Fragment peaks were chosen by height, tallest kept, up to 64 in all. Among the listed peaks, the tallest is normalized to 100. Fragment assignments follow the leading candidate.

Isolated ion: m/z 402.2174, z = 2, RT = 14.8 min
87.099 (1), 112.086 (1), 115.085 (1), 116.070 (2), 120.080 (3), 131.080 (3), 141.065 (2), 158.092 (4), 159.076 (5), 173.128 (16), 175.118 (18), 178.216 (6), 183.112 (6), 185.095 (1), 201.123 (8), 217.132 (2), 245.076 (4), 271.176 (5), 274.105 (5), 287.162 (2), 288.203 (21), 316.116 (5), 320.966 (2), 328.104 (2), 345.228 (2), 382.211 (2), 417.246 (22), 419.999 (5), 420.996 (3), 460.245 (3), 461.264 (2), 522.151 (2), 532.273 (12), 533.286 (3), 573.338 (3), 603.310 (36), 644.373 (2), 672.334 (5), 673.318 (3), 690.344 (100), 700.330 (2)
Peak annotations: 175.118: y(1) +R, 288.203: y(2) +L, 417.246: y(3) +E, 532.273: y(4) +D, 603.310: y(5) +A, 690.344: y(6) +S, 201.123: b(2) +IS, 158.092: y(1)-NH3, 271.176: y(2)-NH3, 672.334: y(6)-H2O, 673.318: y(6)-NH3, 183.112: b(2)-H2O, 173.128: a(2), 131.080: internal-SA-CO, 141.065: internal-SA-H2O, 159.076: internal-SA, 245.076: internal-DE, 274.105: internal-SAD, 316.116: internal-ADE, 112.086: Imm-R-NH3
Putative peptide: ISADELR
Match probability: 0.99
Chemical formula: C33H58N10O13
Monoisotopic mass: 802.4185 Da
Precursor mass error: +2.2 ppm
Share of listed intensity explained: 85%
Bonds covered: 6 of 6
Protein: Uncharacterized protein (I4F81_002976, A0ACC3BR62)
Protein positions: 104-110
Precursor neutral mass: 802.420 Da
Order taken from the database: none

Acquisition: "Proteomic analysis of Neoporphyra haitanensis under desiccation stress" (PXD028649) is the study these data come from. Source organism: Pyropia haitanensis. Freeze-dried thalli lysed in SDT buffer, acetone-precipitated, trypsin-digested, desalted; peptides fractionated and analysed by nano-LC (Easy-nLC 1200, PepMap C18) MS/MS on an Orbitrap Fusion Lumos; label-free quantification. Recorded for this sample: material: thalli; treatment: desiccation to 5% relative water content. The sample was digested using trypsin. For these measurements the instrument was Orbitrap Fusion Lumos and fragmentation was done by HCD.